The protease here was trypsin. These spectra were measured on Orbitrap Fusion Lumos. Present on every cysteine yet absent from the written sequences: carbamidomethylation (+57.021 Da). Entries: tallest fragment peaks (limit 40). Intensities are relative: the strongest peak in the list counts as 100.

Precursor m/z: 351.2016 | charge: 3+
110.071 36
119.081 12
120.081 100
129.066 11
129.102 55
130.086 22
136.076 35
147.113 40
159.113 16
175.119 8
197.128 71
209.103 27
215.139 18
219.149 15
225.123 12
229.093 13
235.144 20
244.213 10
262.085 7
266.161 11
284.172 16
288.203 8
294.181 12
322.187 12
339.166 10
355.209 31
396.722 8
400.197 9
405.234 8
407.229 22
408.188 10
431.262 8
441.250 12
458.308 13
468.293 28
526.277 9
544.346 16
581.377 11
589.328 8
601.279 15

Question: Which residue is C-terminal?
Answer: Lysine, K.

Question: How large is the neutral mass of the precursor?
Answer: Neutral mass: 1050.583 Da; formula: (m/z − 1.00728) × 3.

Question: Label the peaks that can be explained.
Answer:
129.102 y1-H2O+
147.113 y1+
110.071 imm. H
355.209 y3+
468.293 y4+
130.086 y1-NH3+
215.139 a2+
284.172 y2+
225.123 b2-H2O+
322.187 LAH internal
581.377 y5+
266.161 y2-H2O+
339.166 b3-H2O+
405.234 y7++
396.722 y7-NH3++

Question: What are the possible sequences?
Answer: ELNNLLAHK
Chance of being right: 0.99

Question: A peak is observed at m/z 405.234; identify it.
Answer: You are looking at y7++ at m/z 405.234, which corresponds to the last 7 residues (NNLLAHK), charge 2+.

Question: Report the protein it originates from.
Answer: Pyrophosphate--fructose 6-phosphate 1-phosphotransferase (EHI_000730, C4LZC2), residues 325 to 333.

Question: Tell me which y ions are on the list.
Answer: y1, y2, y3, y4, y5 and y7.